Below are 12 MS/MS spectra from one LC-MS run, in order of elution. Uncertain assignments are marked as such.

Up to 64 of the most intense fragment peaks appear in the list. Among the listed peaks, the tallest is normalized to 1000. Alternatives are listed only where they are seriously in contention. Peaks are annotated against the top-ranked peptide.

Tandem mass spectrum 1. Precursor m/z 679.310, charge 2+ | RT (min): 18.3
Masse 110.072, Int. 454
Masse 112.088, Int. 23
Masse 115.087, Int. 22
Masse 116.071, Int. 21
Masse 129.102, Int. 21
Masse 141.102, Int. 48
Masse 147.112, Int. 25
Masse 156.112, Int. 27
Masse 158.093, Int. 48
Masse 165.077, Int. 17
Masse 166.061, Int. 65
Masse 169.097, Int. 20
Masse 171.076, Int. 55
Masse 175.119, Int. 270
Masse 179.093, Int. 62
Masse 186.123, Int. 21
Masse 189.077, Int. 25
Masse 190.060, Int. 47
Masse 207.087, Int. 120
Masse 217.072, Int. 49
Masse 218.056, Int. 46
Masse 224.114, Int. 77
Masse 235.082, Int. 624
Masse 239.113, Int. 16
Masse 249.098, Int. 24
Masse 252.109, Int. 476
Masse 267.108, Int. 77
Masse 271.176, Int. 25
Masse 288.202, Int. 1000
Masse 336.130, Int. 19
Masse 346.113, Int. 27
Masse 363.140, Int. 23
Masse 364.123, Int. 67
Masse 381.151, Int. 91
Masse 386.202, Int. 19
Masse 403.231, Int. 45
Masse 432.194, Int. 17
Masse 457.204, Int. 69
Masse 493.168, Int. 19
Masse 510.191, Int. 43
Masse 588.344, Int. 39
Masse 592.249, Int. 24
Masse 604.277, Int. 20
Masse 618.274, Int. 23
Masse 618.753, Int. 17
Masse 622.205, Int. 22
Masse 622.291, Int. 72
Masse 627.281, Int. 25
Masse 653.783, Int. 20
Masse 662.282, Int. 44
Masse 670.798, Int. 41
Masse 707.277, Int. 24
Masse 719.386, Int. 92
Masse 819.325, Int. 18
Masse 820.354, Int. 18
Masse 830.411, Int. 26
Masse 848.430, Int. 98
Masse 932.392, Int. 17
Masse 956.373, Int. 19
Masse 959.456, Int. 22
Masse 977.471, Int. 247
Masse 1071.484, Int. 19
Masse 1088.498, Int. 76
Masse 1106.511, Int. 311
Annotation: [(110.072, "imm H"), (112.088, "imm R-NH3"), (158.093, "y(1)-NH3"), (175.119, "y(1)"), (224.114, "a(2)"), (235.082, "b(2)-NH3"), (239.113, "internal HE-CO"), (249.098, "internal HE-H2O"), (252.109, "b(2)"), (267.108, "internal HE"), (271.176, "y(2)-NH3"), (288.202, "y(2)"), (363.140, "b(3)-H2O"), (364.123, "b(3)-NH3"), (381.151, "b(3)"), (386.202, "y(3)-NH3"), (403.231, "y(3)"), (493.168, "b(4)-NH3"), (510.191, "b(4)"), (588.344, "y(4)"), (592.249, "b(9)²⁺"), (622.205, "b(5)-NH3"), (622.291, "y(9)²⁺"), (670.798, "precursor-NH3²⁺"), (719.386, "y(5)"), (830.411, "y(6)-H2O"), (848.430, "y(6)"), (959.456, "y(7)-H2O"), (977.471, "y(7)"), (1088.498, "y(8)-H2O"), (1106.511, "y(8)")]
What it could be:
1. NHEEEMK(cam)DLR (fair)

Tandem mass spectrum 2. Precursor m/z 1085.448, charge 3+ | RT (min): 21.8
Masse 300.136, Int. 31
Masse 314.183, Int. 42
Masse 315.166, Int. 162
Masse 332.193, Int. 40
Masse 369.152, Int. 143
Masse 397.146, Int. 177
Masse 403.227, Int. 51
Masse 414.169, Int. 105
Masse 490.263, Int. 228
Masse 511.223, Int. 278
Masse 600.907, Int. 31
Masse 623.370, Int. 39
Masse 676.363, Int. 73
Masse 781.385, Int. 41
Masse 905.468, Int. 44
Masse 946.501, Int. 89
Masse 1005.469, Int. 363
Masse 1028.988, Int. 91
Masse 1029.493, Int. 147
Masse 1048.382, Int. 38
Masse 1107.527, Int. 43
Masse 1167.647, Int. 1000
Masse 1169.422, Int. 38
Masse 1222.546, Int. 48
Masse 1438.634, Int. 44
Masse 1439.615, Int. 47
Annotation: [(314.183, "y(3)-H2O"), (315.166, "y(3)-NH3"), (332.193, "y(3)"), (369.152, "a(4)"), (397.146, "b(4)"), (403.227, "y(4)"), (490.263, "y(5)"), (676.363, "y(7)"), (905.468, "y(9)"), (1107.527, "y(11)"), (1222.546, "y(12)"), (1438.634, "y(14)")]
What it could be:
1. DSGHRGYSGSQ(deam)ASDSEGHSEDSDTQSVSAQGK (good)
2. DSGHRGYSGSQASDSEGHSEDSDTQSVSAQGK isolated at M+1 (speculative)
The extra dalton could be deamidation or an isotope peak.
Matched intensity: 32%

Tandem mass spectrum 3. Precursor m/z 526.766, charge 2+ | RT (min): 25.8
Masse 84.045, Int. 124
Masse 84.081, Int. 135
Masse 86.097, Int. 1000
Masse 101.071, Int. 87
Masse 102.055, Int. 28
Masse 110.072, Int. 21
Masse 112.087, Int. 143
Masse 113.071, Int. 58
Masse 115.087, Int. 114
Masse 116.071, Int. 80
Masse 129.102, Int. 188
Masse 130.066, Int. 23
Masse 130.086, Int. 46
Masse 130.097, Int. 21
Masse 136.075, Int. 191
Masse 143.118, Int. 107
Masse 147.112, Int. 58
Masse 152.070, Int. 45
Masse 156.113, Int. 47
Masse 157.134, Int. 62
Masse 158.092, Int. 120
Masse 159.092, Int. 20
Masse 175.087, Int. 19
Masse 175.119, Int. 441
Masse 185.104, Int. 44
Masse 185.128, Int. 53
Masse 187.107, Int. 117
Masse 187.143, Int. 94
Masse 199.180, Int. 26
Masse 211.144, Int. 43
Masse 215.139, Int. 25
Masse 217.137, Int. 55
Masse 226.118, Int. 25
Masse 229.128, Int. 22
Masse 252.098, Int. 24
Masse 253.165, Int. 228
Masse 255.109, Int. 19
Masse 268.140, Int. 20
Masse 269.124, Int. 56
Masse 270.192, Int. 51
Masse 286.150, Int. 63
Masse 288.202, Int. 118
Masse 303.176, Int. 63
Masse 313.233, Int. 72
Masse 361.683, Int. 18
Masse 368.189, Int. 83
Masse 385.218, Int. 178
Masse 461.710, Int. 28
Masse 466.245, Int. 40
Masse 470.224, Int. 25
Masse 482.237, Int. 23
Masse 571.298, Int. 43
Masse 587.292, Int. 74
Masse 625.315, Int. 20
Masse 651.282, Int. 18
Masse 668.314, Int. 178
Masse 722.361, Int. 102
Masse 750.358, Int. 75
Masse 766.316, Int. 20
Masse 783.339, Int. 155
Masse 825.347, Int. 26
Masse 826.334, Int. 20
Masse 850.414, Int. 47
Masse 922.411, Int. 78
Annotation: [(84.045, "imm Q-NH3"), (86.097, "imm L/I"), (101.071, "imm Q"), (112.087, "imm R-NH3"), (136.075, "imm Y"), (158.092, "y(1)-NH3"), (159.092, "imm W"), (175.119, "y(1)"), (253.165, "b(2)-NH3"), (270.192, "b(2)"), (286.150, "y(2)-NH3"), (303.176, "y(2)"), (368.189, "b(3)-NH3"), (385.218, "b(3)"), (461.710, "y(6)-NH3²⁺"), (466.245, "y(3)"), (470.224, "y(6)²⁺"), (587.292, "b(4)"), (651.282, "y(4)-NH3"), (668.314, "y(4)"), (722.361, "a(5)"), (750.358, "b(5)"), (766.316, "y(5)-NH3"), (783.339, "y(5)"), (922.411, "y(6)-NH3")]
What it could be:
1. IRDW(ox)YQR (fair)

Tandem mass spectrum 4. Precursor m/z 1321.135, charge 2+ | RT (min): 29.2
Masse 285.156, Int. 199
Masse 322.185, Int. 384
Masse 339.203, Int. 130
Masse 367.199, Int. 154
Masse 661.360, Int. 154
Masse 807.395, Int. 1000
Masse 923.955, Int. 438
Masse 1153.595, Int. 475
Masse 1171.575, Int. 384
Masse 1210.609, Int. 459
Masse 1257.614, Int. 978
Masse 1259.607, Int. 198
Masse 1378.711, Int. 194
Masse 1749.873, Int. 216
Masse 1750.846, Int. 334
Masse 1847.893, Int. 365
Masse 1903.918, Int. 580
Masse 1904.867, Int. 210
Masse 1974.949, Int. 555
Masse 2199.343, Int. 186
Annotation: [(285.156, "internal QGV"), (367.199, "internal PP(ox)GV"), (923.955, "y(20)²⁺"), (1153.595, "y(11)"), (1210.609, "y(12)"), (1378.711, "y(14)"), (1749.873, "y(19)"), (1903.918, "y(21)"), (1974.949, "y(22)")]
What it could be:
1. GEGGPP(ox)GVAGPP(ox)GGSGPAGP(ox)P(ox)GPQGVKGER (speculative)
2. GEGGPP(ox)GVAGPP(ox)GGSGPAGPP(ox)GP(ox)QGVKGER (speculative)
Same sequence; the site is what is uncertain.

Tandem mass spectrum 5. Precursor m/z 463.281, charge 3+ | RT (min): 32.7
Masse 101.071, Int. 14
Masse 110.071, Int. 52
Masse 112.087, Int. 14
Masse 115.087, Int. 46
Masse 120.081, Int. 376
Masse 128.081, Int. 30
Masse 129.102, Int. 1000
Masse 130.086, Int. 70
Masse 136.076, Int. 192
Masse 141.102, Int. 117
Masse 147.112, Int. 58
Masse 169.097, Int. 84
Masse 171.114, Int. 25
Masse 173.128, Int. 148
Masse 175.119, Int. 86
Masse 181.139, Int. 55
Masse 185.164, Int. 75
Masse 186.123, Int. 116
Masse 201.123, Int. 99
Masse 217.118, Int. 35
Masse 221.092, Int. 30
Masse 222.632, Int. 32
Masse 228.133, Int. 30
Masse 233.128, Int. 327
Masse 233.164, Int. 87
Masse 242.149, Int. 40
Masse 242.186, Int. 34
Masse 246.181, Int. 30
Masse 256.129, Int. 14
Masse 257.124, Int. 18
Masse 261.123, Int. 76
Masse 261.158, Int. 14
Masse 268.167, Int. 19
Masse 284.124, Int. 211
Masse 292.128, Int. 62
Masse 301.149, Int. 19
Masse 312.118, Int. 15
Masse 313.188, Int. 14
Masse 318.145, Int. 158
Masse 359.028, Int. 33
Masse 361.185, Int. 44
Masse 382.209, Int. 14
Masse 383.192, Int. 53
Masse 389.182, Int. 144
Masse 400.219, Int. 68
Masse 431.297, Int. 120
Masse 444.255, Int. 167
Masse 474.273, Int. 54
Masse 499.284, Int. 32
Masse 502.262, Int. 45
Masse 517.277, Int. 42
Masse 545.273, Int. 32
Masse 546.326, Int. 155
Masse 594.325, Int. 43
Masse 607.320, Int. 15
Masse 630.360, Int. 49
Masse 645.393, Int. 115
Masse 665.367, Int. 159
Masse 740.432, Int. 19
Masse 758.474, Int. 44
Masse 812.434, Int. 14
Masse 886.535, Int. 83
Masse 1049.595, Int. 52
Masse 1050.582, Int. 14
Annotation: [(129.102, "y(1)-H2O"), (130.086, "y(1)-NH3"), (136.076, "imm Y"), (147.112, "y(1)"), (242.186, "b(2)"), (246.181, "y(2)"), (431.297, "y(3)"), (546.326, "y(4)"), (630.360, "b(6)"), (645.393, "y(5)"), (758.474, "y(6)"), (886.535, "y(8)"), (1049.595, "y(9)")]
What it could be:
1. LKPYGALVDK(cam)VK (fair)

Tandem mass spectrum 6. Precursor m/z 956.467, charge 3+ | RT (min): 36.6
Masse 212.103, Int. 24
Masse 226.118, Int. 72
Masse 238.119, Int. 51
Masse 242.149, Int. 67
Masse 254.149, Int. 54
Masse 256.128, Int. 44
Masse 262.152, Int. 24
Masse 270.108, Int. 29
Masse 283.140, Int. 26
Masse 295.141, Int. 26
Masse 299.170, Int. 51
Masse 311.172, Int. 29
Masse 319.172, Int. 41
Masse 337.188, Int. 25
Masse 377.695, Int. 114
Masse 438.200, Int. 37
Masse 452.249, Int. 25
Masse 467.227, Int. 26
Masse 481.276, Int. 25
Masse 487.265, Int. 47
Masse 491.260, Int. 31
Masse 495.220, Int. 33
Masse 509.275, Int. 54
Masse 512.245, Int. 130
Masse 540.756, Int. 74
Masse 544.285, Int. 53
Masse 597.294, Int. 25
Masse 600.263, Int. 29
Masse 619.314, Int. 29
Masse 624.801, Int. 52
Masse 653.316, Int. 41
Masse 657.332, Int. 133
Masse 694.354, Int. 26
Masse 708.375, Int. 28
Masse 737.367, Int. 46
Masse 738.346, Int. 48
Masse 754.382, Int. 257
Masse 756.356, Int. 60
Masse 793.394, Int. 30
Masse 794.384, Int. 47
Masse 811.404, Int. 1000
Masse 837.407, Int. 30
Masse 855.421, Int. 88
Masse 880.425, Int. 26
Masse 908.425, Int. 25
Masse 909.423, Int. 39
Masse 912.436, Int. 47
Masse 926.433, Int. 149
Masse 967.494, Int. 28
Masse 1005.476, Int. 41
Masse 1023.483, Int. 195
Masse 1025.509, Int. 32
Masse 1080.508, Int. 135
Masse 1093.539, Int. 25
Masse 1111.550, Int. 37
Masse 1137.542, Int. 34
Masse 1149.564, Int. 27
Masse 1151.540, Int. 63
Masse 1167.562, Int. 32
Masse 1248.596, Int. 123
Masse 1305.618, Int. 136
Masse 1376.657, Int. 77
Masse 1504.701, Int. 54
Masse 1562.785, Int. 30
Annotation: none
What it could be: unknown

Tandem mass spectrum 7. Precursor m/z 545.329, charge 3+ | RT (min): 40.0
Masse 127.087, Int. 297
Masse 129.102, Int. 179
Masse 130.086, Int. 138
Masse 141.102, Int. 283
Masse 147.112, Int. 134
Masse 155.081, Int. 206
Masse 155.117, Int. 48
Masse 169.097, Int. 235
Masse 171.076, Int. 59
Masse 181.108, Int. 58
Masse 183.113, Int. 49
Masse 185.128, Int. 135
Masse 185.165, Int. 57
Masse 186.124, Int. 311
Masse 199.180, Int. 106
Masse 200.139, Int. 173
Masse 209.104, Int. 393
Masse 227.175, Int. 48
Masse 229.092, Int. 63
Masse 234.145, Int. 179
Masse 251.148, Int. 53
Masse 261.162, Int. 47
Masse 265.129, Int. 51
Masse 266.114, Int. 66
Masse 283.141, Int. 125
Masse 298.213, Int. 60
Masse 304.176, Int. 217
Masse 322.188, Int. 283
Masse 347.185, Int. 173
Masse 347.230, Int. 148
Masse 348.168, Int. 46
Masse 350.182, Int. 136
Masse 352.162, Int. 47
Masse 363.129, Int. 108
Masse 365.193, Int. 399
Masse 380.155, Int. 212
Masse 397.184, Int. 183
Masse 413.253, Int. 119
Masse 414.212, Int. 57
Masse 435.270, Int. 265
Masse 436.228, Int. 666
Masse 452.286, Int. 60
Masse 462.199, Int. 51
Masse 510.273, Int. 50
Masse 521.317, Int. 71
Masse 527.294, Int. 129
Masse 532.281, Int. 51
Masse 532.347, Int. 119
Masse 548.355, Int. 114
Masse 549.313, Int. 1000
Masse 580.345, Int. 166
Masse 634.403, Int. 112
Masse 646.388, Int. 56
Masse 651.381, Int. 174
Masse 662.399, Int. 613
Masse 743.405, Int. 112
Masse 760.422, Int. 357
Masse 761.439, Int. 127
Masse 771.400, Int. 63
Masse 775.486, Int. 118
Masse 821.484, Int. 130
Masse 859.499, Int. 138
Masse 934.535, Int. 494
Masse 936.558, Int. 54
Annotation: [(129.102, "y(1)-H2O"), (130.086, "y(1)-NH3"), (147.112, "y(1)"), (181.108, "internal HA-CO"), (185.128, "internal AL"), (199.180, "internal LI-CO"), (200.139, "a(2)"), (209.104, "internal HA"), (227.175, "internal LI"), (229.092, "internal NN"), (234.145, "y(2)"), (251.148, "internal LH"), (298.213, "internal ALI"), (322.188, "internal LHA"), (347.185, "b(3)-H2O"), (347.230, "y(3)"), (348.168, "b(3)-NH3"), (365.193, "b(3)"), (413.253, "internal NK(cam)I"), (414.212, "internal NNK(cam)"), (435.270, "internal LHAL"), (436.228, "b(4)"), (521.317, "a(5)"), (527.294, "internal NNK(cam)I"), (532.281, "b(5)-NH3"), (532.347, "y(4)"), (549.313, "b(5)"), (634.403, "a(6)"), (646.388, "y(5)"), (662.399, "b(6)"), (743.405, "y(6)-NH3"), (760.422, "y(6)"), (775.486, "b(7)"), (859.499, "y(7)")]
What it could be:
1. NLHALILVNNK(cam)ISK (good)
Matched intensity: 62%

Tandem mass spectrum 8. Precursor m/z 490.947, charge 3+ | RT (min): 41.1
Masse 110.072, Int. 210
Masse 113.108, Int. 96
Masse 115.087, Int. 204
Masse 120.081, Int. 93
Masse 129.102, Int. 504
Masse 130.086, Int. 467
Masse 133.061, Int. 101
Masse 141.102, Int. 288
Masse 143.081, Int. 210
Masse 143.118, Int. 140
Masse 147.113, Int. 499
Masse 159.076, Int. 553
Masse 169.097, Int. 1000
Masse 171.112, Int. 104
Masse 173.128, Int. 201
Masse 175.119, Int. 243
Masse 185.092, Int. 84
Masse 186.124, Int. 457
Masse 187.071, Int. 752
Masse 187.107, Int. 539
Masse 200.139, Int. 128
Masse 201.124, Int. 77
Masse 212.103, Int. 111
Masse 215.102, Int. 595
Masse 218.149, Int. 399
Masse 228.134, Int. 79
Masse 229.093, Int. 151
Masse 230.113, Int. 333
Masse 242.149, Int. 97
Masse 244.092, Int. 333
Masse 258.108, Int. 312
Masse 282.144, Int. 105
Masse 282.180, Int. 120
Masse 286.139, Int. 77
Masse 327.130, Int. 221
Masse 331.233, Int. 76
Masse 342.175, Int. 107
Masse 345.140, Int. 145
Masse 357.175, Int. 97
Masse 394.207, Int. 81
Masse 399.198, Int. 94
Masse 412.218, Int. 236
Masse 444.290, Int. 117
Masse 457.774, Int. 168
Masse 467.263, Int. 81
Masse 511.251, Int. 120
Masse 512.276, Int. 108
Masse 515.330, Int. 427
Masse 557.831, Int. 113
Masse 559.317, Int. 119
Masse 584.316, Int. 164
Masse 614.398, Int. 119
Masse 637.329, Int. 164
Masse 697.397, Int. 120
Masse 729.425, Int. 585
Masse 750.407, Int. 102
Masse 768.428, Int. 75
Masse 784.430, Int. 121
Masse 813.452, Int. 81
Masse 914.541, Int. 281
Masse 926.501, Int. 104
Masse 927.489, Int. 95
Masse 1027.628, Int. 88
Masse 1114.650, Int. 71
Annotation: [(129.102, "y(1)-H2O"), (130.086, "y(1)-NH3"), (147.113, "y(1)"), (187.107, "a(2)"), (200.139, "y(2)-H2O"), (201.124, "y(2)-NH3"), (212.103, "internal AAS-H2O"), (215.102, "b(2)"), (218.149, "y(2)"), (230.113, "internal AAS"), (258.108, "internal DAA"), (286.139, "b(3)"), (331.233, "y(3)"), (342.175, "internal LNN"), (345.140, "internal DAAS"), (357.175, "b(4)"), (399.198, "internal GLNN"), (457.774, "y(8)²⁺"), (557.831, "y(10)²⁺"), (559.317, "y(5)"), (729.425, "y(7)"), (914.541, "y(8)"), (1027.628, "y(9)"), (1114.650, "y(10)")]
What it could be:
1. VDAASLK(cam)GLNNLAK (fair)

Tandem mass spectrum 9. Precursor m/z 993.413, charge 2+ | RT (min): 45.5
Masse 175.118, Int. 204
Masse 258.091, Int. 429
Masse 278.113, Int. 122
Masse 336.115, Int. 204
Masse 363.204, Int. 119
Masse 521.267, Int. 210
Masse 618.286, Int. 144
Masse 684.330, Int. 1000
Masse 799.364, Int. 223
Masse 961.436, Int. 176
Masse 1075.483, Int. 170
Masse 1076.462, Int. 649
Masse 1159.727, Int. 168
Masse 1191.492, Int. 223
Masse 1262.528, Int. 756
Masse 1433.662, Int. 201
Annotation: [(175.118, "y(1)"), (258.091, "b(3)-H2O"), (278.113, "internal NY"), (521.267, "y(5)"), (684.330, "y(6)"), (799.364, "y(7)"), (1076.462, "y(9)"), (1191.492, "y(10)"), (1262.528, "y(11)")]
What it could be:
1. GSMYDGLADNYN(deam)YGTTSR (tentative)
2. GSMYDGLADN(deam)YNYGTTSR (tentative)
Same sequence; the site is what is uncertain.

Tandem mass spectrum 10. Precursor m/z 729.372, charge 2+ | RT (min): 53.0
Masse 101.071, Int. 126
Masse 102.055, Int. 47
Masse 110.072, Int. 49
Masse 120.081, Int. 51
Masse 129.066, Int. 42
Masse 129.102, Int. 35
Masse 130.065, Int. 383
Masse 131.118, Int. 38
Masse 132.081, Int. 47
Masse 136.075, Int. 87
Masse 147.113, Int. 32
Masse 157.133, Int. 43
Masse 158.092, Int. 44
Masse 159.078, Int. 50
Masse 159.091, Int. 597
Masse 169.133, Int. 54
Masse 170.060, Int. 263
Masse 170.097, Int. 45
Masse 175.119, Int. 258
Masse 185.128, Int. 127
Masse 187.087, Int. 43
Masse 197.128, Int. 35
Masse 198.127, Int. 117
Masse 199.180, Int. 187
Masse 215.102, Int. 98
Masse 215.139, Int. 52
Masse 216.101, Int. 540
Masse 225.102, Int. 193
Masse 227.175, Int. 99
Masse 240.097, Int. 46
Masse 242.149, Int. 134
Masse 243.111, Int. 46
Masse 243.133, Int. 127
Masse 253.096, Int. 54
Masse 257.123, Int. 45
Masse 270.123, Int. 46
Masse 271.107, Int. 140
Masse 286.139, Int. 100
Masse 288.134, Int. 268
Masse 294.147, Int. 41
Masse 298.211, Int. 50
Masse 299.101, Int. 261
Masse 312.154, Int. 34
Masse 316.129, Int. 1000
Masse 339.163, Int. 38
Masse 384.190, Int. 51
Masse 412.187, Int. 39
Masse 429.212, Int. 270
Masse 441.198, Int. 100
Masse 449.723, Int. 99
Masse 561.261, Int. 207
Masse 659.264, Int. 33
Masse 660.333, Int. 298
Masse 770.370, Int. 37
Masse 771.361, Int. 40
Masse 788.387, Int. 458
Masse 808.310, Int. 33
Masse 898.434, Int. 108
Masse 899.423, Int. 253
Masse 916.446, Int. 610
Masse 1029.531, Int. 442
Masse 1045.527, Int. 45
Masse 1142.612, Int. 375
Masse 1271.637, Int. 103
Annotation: [(101.071, "imm Q"), (102.055, "imm E"), (158.092, "y(1)-NH3"), (159.091, "imm W"), (175.119, "y(1)"), (199.180, "internal LL-CO"), (215.139, "internal EL-CO"), (227.175, "internal LL"), (242.149, "internal LQ"), (243.133, "internal EL"), (257.123, "internal QQ"), (288.134, "a(2)"), (316.129, "b(2)"), (429.212, "b(3)"), (449.723, "y(8)-H2O²⁺"), (561.261, "y(5)"), (660.333, "y(6)"), (770.370, "y(7)-H2O"), (771.361, "y(7)-NH3"), (788.387, "y(7)"), (898.434, "y(8)-H2O"), (899.423, "y(8)-NH3"), (916.446, "y(8)"), (1029.531, "y(9)"), (1142.612, "y(10)")]
What it could be:
1. WELLQQVD(-h2o)TSTR (tentative)
2. WELLQQVDTS(-h2o)TR (speculative)
3. WELLQQVDT(-h2o)STR (speculative)
4. WELLQQVDTST(-h2o)R (speculative)
Same sequence; the site is what is uncertain.

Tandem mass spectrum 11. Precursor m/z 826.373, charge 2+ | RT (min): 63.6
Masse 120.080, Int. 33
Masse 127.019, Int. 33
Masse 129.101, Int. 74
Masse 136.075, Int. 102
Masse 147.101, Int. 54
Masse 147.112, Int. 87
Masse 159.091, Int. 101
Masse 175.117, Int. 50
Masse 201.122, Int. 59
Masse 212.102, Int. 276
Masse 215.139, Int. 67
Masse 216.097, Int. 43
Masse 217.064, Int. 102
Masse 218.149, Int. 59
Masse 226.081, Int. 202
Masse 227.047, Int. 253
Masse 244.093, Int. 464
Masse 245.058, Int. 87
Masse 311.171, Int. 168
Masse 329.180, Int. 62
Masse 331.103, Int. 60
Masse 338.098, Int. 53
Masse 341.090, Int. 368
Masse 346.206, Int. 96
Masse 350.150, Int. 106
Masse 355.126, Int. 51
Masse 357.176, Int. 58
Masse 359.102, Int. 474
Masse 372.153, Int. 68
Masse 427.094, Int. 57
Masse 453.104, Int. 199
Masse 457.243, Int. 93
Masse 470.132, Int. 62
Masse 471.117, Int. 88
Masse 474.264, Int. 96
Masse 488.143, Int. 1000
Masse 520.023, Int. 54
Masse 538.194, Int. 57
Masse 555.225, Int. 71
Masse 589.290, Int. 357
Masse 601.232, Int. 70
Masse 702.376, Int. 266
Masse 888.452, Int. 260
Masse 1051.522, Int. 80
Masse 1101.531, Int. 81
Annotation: [(129.101, "y(1)-H2O"), (136.075, "imm Y"), (147.112, "y(1)"), (159.091, "imm W"), (201.122, "y(2)-NH3"), (216.097, "internal TN"), (217.064, "a(2)"), (218.149, "y(2)"), (226.081, "internal NE-H2O"), (227.047, "b(2)-H2O"), (244.093, "internal NE"), (245.058, "b(2)"), (329.180, "y(3)-NH3"), (331.103, "a(3)"), (341.090, "b(3)-H2O"), (346.206, "y(3)"), (350.150, "internal YW"), (357.176, "internal NEL"), (359.102, "b(3)"), (372.153, "internal DQQ"), (457.243, "y(4)-NH3"), (470.132, "b(4)-H2O"), (471.117, "b(4)-NH3"), (474.264, "y(4)"), (488.143, "b(4)"), (589.290, "y(5)"), (601.232, "b(5)"), (702.376, "y(6)"), (888.452, "y(7)"), (1051.522, "y(8)")]
What it could be:
1. C(pyrocam)TNELYWLDQQAK (fair)

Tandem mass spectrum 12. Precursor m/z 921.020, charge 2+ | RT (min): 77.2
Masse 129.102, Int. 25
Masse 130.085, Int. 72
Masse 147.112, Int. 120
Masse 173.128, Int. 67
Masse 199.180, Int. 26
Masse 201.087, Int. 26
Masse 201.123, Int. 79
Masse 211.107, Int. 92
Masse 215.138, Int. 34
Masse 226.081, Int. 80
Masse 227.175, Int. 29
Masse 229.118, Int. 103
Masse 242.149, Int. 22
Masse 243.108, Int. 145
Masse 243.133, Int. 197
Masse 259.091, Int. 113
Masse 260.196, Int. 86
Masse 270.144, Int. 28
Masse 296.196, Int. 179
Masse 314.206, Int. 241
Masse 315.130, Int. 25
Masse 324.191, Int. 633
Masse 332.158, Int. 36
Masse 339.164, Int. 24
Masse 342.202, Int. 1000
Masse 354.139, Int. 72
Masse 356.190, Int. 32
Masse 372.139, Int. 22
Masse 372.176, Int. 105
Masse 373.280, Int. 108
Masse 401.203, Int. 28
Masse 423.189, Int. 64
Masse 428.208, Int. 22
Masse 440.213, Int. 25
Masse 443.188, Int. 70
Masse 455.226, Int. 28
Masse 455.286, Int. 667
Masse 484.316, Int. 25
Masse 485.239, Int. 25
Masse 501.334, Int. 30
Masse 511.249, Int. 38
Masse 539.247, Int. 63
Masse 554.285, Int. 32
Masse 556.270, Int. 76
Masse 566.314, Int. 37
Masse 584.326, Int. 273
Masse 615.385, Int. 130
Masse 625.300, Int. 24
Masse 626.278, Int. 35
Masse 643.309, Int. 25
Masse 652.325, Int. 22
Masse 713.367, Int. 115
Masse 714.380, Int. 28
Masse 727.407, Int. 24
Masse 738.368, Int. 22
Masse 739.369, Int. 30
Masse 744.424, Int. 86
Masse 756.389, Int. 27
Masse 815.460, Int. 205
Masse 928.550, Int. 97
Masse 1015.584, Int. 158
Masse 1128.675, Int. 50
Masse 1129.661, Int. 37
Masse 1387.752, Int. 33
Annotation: [(129.102, "y(1)-H2O"), (130.085, "y(1)-NH3"), (147.112, "y(1)"), (199.180, "internal LL-CO"), (201.087, "internal AE"), (201.123, "a(2)"), (211.107, "b(2)-H2O"), (215.138, "internal LE-CO"), (227.175, "internal LL"), (229.118, "b(2)"), (242.149, "internal QL"), (243.108, "internal NQ"), (243.133, "internal LE"), (259.091, "internal EE"), (260.196, "y(2)"), (314.206, "a(3)"), (315.130, "internal AEN"), (324.191, "b(3)-H2O"), (342.202, "b(3)"), (356.190, "internal NQL"), (372.176, "internal LEE"), (373.280, "y(3)"), (401.203, "internal SLAE"), (443.188, "internal AENQ"), (455.286, "b(4)"), (484.316, "y(4)-NH3"), (501.334, "y(4)"), (566.314, "b(5)-H2O"), (584.326, "b(5)"), (615.385, "y(5)"), (713.367, "b(6)"), (727.407, "y(6)-NH3"), (744.424, "y(6)"), (815.460, "y(7)"), (928.550, "y(8)"), (1015.584, "y(9)"), (1128.675, "y(10)")]
What it could be:
1. (fo)-LSLLEELSLAENQLLK (good)
Matched intensity: 82%

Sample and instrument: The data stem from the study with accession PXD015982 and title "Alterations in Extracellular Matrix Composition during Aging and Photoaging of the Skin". The sample is from Homo sapiens. The study examines how intrinsic aging and photoaging change the proteomic composition of the human dermal extracellular matrix. Skin from six donors in two groups (likely young and aged) was sampled at the hip, the inner arm (sun-protected) and the forearm (sun-exposed). Each sample was split into sequential cellular, soluble ECM and insoluble ECM fractions, which were analysed separately. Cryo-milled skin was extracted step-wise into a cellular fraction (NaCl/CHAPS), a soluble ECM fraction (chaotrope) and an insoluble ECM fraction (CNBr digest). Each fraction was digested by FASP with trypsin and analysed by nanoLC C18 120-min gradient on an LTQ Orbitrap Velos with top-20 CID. Sample details: material: skin, inner arm (sun-protected). The peptides result from digestion with trypsin. The instrument in this experiment was LTQ Orbitrap Velos.